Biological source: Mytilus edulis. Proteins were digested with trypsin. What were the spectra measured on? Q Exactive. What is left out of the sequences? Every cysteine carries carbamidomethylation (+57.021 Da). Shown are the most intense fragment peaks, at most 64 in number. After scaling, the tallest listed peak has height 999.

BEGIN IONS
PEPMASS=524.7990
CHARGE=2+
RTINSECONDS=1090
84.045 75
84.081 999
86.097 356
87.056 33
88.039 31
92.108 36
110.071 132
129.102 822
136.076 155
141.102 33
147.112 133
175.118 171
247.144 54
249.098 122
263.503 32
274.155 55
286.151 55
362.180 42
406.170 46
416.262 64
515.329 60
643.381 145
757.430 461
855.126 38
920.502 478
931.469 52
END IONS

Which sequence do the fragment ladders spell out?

Precursor m/z = 524.7990, charge = 2+, neutral mass = 1047.583 Da.

Stepping through the y ions from the C-terminus, beginning from water plus a proton (19.018):
y1 175.118: +156.100 = R
y3 416.262: +241.144 = a mass that would fit L/I + Q
y4 515.329: +99.067 = V
y5 643.381: +128.052 = Q
y6 757.430: +114.049 = N
y7 920.502: +163.072 = Y
Taking the last y ion from MH+ leaves 128.09 = K

These steps get as far as KYNQV<gap 241.144>R, leaving the gaps open.

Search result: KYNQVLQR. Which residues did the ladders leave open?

241.144: LQ, 241.143 by calculation
Calculated mass 1047.583 Da; observed 1047.583 Da.

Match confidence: 0.99
Annotation:
  175.118 y1
  416.262 y3
  515.329 y4
  643.381 y5
  757.430 y6
  920.502 y7
  286.151 y2-NH3
  274.155 b2-H2O
  406.170 internal YNQ
  84.045 imm(Q-NH3)
  84.081 imm(K-NH3)
  86.097 imm(L/I)
  87.056 imm(N)
  136.076 imm(Y)